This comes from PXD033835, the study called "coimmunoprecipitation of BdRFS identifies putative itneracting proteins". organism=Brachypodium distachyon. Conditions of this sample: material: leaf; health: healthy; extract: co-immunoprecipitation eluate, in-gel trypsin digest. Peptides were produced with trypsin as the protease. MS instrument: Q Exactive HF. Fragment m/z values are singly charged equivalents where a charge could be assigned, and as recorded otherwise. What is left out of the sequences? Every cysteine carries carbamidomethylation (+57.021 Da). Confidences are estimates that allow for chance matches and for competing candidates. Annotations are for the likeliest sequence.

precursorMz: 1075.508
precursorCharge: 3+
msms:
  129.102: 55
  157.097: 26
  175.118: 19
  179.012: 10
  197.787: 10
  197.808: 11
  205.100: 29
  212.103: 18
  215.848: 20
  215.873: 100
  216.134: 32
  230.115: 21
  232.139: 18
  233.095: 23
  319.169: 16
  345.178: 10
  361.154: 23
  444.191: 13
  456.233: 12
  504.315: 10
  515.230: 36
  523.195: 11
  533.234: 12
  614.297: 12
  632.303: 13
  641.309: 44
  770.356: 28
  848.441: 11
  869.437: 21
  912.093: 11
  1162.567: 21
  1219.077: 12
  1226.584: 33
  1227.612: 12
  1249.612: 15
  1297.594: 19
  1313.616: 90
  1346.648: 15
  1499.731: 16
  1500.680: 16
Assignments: 175.118 y1 +R, 232.139 y2 +G, 319.169 y3 +S, 456.233 y4 +H, 641.309 y7 +GAG, 770.356 y8 +E, 869.437 y9 +V, 1226.584 y12 +PLM[Oxidation], 1313.616 y13 +S, 1499.731 y15 +SV, 1219.077 y25²⁺, 1346.648 y28²⁺ +VGV, 233.095 b2 +TM, 361.154 b3 +Q, 533.234 b5 +TA, 632.303 b6 +V, 444.191 b4-H2O, 515.230 b5-H2O, 614.297 b6-H2O, 205.100 a2, 129.102 internal VG-CO, 157.097 internal VG, 212.103 internal QT-H2O, 230.115 internal QT
ID: TMQTAVGVFGGGNYADGVSVSPLM[Oxidation]VEGAGHSGR
Confidence: high
Other possibilities: n/a
Modifications: oxidation on M24
Molecular formula: C136H214N40O47S2
Share of listed intensity explained: 66%
Backbone bonds with an ion: 15 of 32
From protein: Phosphoglycerate mutase-like protein (LOC100824766, I1IVZ3)
Residues: 139-171
Residues the ladder does not order: T1-M2, T4-A5, G7-V8, F9-V18, S19-V20, P22-M24, G27-G29